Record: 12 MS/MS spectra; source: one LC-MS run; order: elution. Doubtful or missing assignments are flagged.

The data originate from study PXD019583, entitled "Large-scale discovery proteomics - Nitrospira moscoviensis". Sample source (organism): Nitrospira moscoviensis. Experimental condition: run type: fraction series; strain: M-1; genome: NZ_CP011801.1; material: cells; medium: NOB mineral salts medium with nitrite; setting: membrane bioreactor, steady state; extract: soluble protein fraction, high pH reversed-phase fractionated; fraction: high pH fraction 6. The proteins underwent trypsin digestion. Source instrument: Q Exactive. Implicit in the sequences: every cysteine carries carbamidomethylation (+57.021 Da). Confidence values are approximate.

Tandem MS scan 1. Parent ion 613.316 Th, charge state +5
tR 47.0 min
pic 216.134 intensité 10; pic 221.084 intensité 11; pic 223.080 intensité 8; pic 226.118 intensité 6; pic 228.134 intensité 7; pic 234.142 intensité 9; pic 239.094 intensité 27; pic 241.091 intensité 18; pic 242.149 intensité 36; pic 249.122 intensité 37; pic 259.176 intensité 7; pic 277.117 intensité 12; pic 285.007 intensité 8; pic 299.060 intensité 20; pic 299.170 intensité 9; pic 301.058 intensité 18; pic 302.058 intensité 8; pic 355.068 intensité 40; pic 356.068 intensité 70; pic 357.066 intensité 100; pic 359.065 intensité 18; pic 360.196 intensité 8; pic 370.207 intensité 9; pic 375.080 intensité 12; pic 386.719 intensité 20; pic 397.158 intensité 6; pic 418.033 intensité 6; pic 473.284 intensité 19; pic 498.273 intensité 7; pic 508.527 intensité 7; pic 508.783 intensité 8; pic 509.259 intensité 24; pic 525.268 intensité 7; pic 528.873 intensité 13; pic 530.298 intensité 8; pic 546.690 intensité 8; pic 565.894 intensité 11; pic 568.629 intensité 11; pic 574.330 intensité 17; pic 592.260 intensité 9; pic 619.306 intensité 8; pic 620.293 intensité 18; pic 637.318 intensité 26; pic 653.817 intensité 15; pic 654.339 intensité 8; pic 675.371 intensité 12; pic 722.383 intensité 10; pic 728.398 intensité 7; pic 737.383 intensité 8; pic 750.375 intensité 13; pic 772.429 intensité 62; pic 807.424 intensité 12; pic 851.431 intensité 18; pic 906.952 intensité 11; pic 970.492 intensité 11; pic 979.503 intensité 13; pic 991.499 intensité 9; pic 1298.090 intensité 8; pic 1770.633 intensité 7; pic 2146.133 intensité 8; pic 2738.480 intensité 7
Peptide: AGIQPGMLTLHPQGIHHGPQPSAVQSSTSK with an M+1 precursor (confidence 60%)
Peaks accounted for: 234.14 -> y2 +SK | 509.26 -> y5 +SST | 637.32 -> y6 +Q | 807.42 -> y8 +AV | 991.50 -> y10 +PS | 242.15 -> b3 +AGI | 370.21 -> b4 +Q | 216.13 -> y2-H2O | 619.31 -> y6-H2O | 620.29 -> y6-NH3 | 851.43 -> b9-H2O

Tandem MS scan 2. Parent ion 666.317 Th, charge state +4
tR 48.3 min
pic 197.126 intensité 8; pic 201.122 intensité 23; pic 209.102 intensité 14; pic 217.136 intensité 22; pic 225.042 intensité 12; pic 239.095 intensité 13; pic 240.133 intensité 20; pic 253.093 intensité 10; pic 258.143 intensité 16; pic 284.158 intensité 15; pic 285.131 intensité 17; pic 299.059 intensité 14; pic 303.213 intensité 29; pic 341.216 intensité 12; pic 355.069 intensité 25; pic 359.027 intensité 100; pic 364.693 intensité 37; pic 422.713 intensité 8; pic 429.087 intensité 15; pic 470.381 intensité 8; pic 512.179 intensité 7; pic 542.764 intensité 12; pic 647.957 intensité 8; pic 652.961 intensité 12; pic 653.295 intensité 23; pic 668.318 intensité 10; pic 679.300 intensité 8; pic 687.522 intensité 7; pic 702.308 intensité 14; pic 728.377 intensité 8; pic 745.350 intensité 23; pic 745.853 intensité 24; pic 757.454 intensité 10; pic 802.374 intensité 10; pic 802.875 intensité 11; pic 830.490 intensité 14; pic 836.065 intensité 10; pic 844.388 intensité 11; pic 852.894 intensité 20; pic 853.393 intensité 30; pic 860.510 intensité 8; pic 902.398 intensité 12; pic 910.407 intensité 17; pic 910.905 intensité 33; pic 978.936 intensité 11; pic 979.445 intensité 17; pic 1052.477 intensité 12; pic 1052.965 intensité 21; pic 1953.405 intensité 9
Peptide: GVTVTVFHDTNPGNHGPSDSFYRR with an M+2 precursor (confidence 90%)
Explained intensity: 43%
Protein's organism: Nitrospira moscoviensis
Peaks accounted for: 728.38 -> y5 | 364.69 -> y5²⁺ | 542.76 -> y9²⁺ | 668.32 -> y11²⁺ +NH | 745.35 -> y13²⁺ +PG | 802.37 -> y14²⁺ +N | 852.89 -> y15²⁺ +T | 910.41 -> y16²⁺ +D | 978.94 -> y17²⁺ +H | 652.96 -> y17³⁺ | 1052.48 -> y18²⁺ +F | 258.14 -> b3 +GVT | 844.39 -> y15-NH3²⁺ | 240.13 -> b3-H2O | 653.30 -> y17³⁺ isotope | 745.85 -> y13²⁺ isotope | 802.88 -> y14²⁺ isotope | 853.39 -> y15²⁺ isotope | 910.91 -> y16²⁺ isotope | 979.45 -> y17²⁺ isotope

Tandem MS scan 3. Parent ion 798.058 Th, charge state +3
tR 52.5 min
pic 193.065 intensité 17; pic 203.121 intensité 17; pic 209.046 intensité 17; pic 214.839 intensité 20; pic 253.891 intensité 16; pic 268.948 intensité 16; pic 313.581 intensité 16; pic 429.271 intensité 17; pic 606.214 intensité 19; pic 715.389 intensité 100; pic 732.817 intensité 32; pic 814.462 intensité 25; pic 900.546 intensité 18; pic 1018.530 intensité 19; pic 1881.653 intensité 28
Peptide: VMEQHHFHSTTELVPMLAQR with an M+1 precursor (confidence 60%)
Peaks accounted for: 715.39 -> y6 | 814.46 -> y7 +V | 732.82 -> b12²⁺ | 203.12 -> a2

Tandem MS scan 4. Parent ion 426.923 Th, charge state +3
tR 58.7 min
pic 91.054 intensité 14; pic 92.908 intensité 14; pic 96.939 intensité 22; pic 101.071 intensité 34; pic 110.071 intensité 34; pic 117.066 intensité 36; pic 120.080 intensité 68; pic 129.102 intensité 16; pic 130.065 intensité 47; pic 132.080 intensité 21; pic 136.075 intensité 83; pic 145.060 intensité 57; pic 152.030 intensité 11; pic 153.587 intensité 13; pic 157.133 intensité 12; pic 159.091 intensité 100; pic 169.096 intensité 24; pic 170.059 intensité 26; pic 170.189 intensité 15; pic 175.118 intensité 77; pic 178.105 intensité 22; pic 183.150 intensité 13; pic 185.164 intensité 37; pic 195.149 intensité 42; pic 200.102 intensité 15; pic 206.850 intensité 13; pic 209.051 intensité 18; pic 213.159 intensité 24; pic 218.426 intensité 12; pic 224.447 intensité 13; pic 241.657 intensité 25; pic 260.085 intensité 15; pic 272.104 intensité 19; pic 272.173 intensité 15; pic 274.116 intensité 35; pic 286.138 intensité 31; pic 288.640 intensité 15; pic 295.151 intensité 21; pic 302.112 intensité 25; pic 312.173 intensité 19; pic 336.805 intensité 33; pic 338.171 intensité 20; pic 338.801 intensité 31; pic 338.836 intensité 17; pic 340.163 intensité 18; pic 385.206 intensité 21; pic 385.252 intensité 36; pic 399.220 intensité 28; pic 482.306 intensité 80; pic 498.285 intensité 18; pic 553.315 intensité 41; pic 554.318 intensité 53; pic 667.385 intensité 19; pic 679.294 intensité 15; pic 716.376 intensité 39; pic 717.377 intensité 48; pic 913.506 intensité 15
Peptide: IVADVLGQPPLR with an M+1 precursor (confidence 99%)
Explained intensity: 28%
Protein's organism: Nitrospira moscoviensis
Peaks accounted for: 175.12 -> y1 +R | 385.25 -> y3 +PL | 482.31 -> y4 +P | 241.66 -> y4²⁺ | 667.39 -> y6 +GQ | 213.16 -> b2 +IV | 399.22 -> b4 +AD | 498.29 -> b5 +V | 195.15 -> b2-H2O | 185.16 -> a2 | 286.14 -> VAD internal | 385.21 -> VADV internal | 101.07 -> imm Q

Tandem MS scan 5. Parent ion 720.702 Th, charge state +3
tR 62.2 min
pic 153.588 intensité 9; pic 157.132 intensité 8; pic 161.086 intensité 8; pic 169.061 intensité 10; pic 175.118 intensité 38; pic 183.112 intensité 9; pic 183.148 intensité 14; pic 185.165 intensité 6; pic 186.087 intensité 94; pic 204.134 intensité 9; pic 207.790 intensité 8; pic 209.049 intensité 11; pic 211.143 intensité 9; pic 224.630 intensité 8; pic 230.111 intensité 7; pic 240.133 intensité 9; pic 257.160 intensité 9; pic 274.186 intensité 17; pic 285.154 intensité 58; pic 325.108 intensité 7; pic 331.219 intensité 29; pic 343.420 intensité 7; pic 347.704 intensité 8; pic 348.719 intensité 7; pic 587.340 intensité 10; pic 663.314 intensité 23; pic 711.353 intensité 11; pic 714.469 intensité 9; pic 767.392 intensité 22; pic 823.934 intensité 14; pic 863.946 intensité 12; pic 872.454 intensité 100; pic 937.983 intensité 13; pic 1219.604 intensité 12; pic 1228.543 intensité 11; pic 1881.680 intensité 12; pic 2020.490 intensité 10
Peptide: ANVMPLGSGALAGSNYPIDRR with an M+1 precursor (confidence 90%)
Explained intensity: 64%
Protein's organism: Nitrospira moscoviensis
Peaks accounted for: 175.12 -> y1 +R | 331.22 -> y2 +R | 767.39 -> y15²⁺ | 823.93 -> y16²⁺ +L | 872.45 -> y17²⁺ +P | 937.98 -> y18²⁺ +M | 186.09 -> b2 +AN | 285.15 -> b3 +V | 863.95 -> y17-NH3²⁺ | 169.06 -> b2-NH3 | 257.16 -> a3 | 183.15 -> PL-CO internal | 211.14 -> PL internal

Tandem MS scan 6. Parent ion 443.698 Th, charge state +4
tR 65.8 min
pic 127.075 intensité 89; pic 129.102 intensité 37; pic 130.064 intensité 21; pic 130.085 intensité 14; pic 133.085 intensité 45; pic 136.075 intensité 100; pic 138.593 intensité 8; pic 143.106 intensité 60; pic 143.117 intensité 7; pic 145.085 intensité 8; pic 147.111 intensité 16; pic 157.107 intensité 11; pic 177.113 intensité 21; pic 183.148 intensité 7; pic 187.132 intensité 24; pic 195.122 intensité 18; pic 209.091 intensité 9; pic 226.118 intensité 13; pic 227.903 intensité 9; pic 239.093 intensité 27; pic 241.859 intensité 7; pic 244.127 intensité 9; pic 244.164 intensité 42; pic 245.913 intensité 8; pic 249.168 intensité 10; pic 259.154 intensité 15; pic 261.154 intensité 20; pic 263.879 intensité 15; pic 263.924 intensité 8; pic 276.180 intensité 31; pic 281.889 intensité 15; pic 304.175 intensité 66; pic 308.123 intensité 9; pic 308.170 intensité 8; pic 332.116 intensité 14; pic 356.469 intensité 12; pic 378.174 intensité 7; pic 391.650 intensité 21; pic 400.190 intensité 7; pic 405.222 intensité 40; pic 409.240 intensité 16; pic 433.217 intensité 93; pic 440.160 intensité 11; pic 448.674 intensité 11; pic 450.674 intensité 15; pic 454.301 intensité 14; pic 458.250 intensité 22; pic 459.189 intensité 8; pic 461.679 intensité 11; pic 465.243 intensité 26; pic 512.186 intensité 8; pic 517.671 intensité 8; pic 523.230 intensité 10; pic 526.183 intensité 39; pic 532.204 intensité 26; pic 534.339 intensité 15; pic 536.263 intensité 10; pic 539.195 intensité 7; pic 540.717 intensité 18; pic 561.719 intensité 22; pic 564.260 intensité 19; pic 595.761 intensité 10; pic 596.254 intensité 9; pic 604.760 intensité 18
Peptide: RFEMYNDTVLGFNK with a calcium ion in place of two protons (+37.947 Da) (unlocalised) (confidence 90%)
Peaks accounted for: 147.11 -> y1 +K | 261.15 -> y2 +N | 465.24 -> y4 +GF | 523.23 -> y9²⁺ | 604.76 -> y10²⁺ +Y | 304.18 -> b2 +RF | 433.22 -> b3 +E | 564.26 -> b4 +M | 129.10 -> y1-H2O | 130.09 -> y1-NH3 | 244.13 -> y2-NH3 | 595.76 -> y10-H2O²⁺ | 596.25 -> y10-NH3²⁺ | 539.20 -> b8-H2O²⁺ | 276.18 -> a2 | 405.22 -> a3 | 536.26 -> a4 | 136.08 -> imm Y

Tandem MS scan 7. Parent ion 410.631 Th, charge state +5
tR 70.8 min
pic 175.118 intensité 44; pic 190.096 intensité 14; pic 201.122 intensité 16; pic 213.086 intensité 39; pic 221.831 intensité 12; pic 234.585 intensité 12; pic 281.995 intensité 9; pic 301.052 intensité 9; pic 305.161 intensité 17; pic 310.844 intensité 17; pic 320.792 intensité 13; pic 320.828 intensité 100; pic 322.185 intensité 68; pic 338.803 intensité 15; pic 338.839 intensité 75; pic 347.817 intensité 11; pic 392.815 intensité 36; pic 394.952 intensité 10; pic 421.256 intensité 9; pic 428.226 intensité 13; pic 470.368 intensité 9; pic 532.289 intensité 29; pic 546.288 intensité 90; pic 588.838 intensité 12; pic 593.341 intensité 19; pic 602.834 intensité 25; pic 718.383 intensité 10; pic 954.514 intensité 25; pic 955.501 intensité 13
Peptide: RGDLYLHVHILPDPVFR with an M+2 precursor (confidence 99%)
Explained intensity: 39%
Protein's organism: Nitrospira moscoviensis
Peaks accounted for: 175.12 -> y1 +R | 322.19 -> y2 +F | 421.26 -> y3 +V | 718.38 -> b6 | 428.23 -> b7²⁺ +H | 954.51 -> b8 +V | 546.29 -> b9²⁺ +H | 602.83 -> b10²⁺ +I | 305.16 -> y2-NH3

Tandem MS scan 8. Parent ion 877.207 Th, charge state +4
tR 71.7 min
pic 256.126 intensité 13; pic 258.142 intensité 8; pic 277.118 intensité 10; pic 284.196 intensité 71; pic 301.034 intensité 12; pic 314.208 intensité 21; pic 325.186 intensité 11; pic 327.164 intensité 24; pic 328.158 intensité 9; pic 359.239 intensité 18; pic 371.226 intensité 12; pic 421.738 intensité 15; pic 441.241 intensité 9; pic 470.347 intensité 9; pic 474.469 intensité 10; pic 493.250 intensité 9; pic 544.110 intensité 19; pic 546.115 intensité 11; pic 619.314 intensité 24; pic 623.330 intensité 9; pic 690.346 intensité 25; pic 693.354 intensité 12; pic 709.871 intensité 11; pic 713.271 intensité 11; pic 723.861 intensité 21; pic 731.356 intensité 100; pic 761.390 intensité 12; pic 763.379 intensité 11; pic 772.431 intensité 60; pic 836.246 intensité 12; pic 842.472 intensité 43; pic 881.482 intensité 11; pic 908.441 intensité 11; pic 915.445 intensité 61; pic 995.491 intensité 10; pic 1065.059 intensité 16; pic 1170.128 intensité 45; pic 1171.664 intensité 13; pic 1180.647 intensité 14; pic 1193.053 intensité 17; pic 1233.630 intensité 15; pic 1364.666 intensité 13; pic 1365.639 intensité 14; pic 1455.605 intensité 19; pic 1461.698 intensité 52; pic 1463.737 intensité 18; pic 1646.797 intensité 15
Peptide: AVLLSPGTAPLTKDDIEHALPPSGHAPQTDDLAR with an M+2 precursor (confidence 60%)
Peaks accounted for: 359.24 -> y3 +LAR | 690.35 -> y6 +TDD | 915.45 -> y8 +PQ | 1364.67 -> y13 | 1461.70 -> y14 +P | 731.36 -> y14²⁺ | 284.20 -> b3 +AVL | 314.21 -> LLS internal | 327.16 -> PQT internal

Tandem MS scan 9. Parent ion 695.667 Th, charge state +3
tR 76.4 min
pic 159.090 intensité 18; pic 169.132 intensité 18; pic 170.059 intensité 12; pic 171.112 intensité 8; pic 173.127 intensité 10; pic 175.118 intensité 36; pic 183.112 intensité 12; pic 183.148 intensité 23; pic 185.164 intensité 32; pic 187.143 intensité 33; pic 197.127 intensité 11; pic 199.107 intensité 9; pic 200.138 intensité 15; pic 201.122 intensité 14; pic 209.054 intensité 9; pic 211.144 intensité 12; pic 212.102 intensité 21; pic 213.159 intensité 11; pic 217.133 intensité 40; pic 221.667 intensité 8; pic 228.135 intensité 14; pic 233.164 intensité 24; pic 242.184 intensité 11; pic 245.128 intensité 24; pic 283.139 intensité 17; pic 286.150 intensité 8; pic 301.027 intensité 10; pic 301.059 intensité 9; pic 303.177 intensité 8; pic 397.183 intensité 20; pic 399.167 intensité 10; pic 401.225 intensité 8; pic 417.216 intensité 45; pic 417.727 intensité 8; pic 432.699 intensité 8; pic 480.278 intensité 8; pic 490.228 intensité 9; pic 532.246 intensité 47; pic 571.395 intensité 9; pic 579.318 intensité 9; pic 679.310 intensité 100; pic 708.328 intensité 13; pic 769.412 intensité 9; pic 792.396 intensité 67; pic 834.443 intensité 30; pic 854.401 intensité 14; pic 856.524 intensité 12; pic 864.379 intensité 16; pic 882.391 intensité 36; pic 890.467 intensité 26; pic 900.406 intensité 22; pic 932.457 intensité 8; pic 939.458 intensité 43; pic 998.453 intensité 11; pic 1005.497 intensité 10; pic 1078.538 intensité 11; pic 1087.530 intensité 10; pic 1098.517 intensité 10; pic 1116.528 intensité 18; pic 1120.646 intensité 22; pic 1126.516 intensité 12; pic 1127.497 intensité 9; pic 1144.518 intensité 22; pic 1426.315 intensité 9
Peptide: EPVRDESSPFFLFDNQR with an M+2 precursor (confidence 99%)
Explained intensity: 50%
Protein's organism: Nitrospira moscoviensis
Peaks accounted for: 175.12 -> y1 +R | 303.18 -> y2 +Q | 417.22 -> y3 +N | 532.25 -> y4 +D | 679.31 -> y5 +F | 792.40 -> y6 +L | 939.46 -> y7 +F | 900.41 -> b8 | 1144.52 -> b10 +PF | 286.15 -> y2-NH3 | 708.33 -> b6-H2O | 882.39 -> b8-H2O | 490.23 -> b9-H2O²⁺ | 1126.52 -> b10-H2O | 1127.50 -> b10-NH3 | 199.11 -> a2 | 1116.53 -> a10 | 169.13 -> PV-CO internal | 197.13 -> PV internal | 217.13 -> PF-CO internal | 245.13 -> PF internal

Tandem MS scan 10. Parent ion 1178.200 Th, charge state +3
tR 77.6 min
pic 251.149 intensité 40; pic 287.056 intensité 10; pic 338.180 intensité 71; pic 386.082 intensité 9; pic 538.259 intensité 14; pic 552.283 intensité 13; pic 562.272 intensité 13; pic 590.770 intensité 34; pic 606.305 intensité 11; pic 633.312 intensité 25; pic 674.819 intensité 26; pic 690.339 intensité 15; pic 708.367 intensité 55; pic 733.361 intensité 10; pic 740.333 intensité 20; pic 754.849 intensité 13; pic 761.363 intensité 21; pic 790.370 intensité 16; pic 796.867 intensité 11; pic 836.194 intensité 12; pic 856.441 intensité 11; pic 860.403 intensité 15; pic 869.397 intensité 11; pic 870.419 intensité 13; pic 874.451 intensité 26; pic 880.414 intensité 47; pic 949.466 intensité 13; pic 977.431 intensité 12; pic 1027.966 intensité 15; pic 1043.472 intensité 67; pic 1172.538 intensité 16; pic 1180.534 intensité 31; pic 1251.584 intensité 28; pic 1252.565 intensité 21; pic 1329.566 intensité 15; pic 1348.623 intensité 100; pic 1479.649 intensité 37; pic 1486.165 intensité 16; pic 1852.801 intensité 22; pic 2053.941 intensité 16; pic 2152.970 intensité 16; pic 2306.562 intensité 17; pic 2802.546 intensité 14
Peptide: LHSSHAQLGATFEEATGWEMPAHYGDVAAEYR with an M+1 precursor (confidence 99%)
Explained intensity: 77%
Protein's organism: Nitrospira moscoviensis
Peaks accounted for: 538.26 -> y4 | 708.37 -> y6 +VA | 880.41 -> y8 +GD | 1043.47 -> y9 +Y | 1180.53 -> y10 +H | 590.77 -> y10²⁺ | 1251.58 -> y11 +A | 1348.62 -> y12 +P | 674.82 -> y12²⁺ | 1479.65 -> y13 +M | 740.33 -> y13²⁺ | 2152.97 -> y19 | 1329.57 -> y24²⁺ | 251.15 -> b2 +LH | 338.18 -> b3 +S | 562.27 -> b5 +SH | 633.31 -> b6 +A | 761.36 -> b7 +Q | 874.45 -> b8 +L | 552.28 -> b11²⁺ +GAT | 690.34 -> b13²⁺ +FE | 754.85 -> b14²⁺ +E | 790.37 -> b15²⁺ +A | 869.40 -> b17²⁺ +TG | 856.44 -> b8-H2O | 860.40 -> b17-H2O²⁺

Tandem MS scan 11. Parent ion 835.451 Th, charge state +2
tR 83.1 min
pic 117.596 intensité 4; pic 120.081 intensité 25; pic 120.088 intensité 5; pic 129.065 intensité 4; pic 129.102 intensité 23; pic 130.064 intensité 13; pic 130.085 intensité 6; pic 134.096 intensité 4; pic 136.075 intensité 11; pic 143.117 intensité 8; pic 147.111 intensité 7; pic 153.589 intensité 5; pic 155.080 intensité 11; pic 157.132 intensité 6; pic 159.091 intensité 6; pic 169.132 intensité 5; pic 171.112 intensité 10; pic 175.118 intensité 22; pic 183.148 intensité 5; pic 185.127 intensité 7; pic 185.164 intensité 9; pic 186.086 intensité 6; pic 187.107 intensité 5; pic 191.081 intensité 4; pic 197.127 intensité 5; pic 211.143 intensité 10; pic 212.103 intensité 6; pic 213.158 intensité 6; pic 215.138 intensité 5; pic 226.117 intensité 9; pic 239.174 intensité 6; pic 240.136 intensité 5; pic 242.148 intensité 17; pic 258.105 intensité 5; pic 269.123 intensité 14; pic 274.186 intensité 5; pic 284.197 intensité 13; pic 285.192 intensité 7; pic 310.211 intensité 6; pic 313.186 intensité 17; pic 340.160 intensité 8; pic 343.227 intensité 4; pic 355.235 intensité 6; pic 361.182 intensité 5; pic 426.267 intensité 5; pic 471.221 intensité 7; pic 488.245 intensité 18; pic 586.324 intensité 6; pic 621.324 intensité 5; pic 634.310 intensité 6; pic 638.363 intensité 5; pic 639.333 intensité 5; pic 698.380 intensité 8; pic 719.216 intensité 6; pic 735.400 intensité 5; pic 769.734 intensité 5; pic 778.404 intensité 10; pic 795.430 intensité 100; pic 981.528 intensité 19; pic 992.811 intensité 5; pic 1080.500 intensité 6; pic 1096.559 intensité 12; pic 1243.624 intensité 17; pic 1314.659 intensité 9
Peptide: LGLAAFDSVPPLPSER with an M+1 precursor (confidence 99%)
Explained intensity: 59%
Protein's organism: Nitrospira moscoviensis
Peaks accounted for: 175.12 -> y1 +R | 488.25 -> y4 +PSE | 698.38 -> y6 +PL | 795.43 -> y7 +P | 981.53 -> y9 +SV | 1096.56 -> y10 +D | 1243.62 -> y11 +F | 1314.66 -> y12 +A | 778.40 -> y15²⁺ +GLA | 171.11 -> b2 +LG | 284.20 -> b3 +L | 355.24 -> b4 +A | 426.27 -> b5 +A | 471.22 -> y4-NH3 | 143.12 -> a2 | 157.13 -> LA-CO internal | 169.13 -> VP-CO internal | 183.15 -> PL-CO internal | 185.13 -> LA internal | 187.11 -> SV internal | 197.13 -> VP internal | 211.14 -> PL internal | 242.15 -> GLA internal | 313.19 -> GLAA internal | 621.32 -> PPLPSE internal | 120.08 -> imm F

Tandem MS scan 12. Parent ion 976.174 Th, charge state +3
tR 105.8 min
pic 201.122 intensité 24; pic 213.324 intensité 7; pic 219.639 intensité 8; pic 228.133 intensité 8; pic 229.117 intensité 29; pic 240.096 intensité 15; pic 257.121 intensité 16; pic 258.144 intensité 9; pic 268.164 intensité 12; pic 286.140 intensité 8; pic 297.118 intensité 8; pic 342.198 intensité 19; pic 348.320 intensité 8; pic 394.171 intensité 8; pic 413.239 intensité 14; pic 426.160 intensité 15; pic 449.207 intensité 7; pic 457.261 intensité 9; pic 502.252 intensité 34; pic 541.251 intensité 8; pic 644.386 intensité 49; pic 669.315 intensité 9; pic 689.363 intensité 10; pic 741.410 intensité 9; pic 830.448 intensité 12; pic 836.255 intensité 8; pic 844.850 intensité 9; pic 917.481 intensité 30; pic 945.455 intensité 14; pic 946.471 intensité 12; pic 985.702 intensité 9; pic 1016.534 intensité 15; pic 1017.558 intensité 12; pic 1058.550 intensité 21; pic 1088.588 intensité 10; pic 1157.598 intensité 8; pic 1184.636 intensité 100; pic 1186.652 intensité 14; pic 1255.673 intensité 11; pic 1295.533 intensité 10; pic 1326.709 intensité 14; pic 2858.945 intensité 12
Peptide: DLIAFEQQLVQQADAAPAVSADGLLWR with an M+1 precursor (confidence 98%)
Explained intensity: 65%
Protein's organism: Nitrospira moscoviensis
Peaks accounted for: 644.39 -> y5 | 830.45 -> y7 +AD | 917.48 -> y8 +S | 1016.53 -> y9 +V | 1184.64 -> y11 +PA | 1255.67 -> y12 +A | 1326.71 -> y13 +A | 229.12 -> b2 +DL | 342.20 -> b3 +I | 413.24 -> b4 +A | 945.46 -> b8 | 1058.55 -> b9 +L | 1157.60 -> b10 +V | 457.26 -> y3-NH3 | 741.41 -> y6-H2O | 201.12 -> a2 | 228.13 -> VQ internal | 257.12 -> QQ internal | 258.14 -> AVS internal | 268.16 -> PAV internal | 286.14 -> DGL internal